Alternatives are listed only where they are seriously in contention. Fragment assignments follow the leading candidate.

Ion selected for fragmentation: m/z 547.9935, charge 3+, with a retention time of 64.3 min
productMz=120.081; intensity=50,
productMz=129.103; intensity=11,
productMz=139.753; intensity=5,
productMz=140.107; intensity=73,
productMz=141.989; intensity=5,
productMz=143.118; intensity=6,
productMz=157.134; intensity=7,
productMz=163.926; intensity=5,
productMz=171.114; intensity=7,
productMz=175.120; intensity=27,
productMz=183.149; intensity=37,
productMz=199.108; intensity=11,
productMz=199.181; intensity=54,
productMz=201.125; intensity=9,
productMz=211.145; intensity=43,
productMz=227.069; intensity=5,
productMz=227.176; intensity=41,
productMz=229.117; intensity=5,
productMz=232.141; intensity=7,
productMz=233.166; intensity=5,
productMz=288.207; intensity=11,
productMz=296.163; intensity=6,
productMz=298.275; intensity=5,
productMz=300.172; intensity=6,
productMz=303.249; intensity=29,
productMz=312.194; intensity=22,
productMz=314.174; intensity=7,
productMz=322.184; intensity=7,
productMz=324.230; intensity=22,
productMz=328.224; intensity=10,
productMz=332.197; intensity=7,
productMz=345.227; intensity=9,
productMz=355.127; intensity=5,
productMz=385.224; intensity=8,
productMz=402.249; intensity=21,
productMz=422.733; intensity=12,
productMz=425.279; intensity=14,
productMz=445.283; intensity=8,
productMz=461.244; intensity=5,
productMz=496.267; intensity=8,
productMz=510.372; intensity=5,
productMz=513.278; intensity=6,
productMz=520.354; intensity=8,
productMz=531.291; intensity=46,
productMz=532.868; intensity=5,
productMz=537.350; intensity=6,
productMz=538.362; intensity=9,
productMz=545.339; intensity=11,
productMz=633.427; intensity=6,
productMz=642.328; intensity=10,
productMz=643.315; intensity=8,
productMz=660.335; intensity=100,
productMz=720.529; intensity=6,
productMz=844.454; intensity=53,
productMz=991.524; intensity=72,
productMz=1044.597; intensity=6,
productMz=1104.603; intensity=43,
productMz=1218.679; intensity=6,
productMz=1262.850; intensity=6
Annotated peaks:
m/z 175.120: y1
m/z 288.207: y2
m/z 402.249: y3
m/z 531.291: y4
m/z 660.335: y5
m/z 844.454: y6
m/z 422.733: y6^2
m/z 991.524: y7
m/z 496.267: y7^2
m/z 1104.603: y8
m/z 227.176: b2
m/z 328.224: b3
m/z 425.279: b4
m/z 538.362: b5
m/z 385.224: y3-NH3
m/z 513.278: y4-H2O
m/z 642.328: y5-H2O
m/z 643.315: y5-NH3
m/z 520.354: b5-H2O
m/z 199.181: a2
m/z 171.114: internal TP-CO
m/z 183.149: internal PI-CO
m/z 199.108: internal TP
m/z 211.145: internal PI
m/z 296.163: internal K[Propionyl]E-H2O
m/z 312.194: internal LTP
m/z 314.174: internal K[Propionyl]E
m/z 324.230: internal PII
m/z 332.197: internal FK[Propionyl]
m/z 445.283: internal IFK[Propionyl]
m/z 461.244: internal FK[Propionyl]E
m/z 120.081: imm F
Leading candidate: ILTPIIFK[Propionyl]EENLR
Probability correct: 90%
Modifications: propionylation on K8
Elemental formula: C77H128N18O21
Precursor mass error: +5.2 ppm
Source protein: Small ribosomal subunit protein mS22 (MRPS22, P82650)
Location: 204-216
Order not shown by the fragments: none

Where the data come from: The sample comes from Homo sapiens. Recorded for this sample: strain: U2OS; material: cells (histone gel bands from total extract). Peptides were generated by digestion with trypsin. MS2 spectra: HCD, acquired on Q Exactive HF.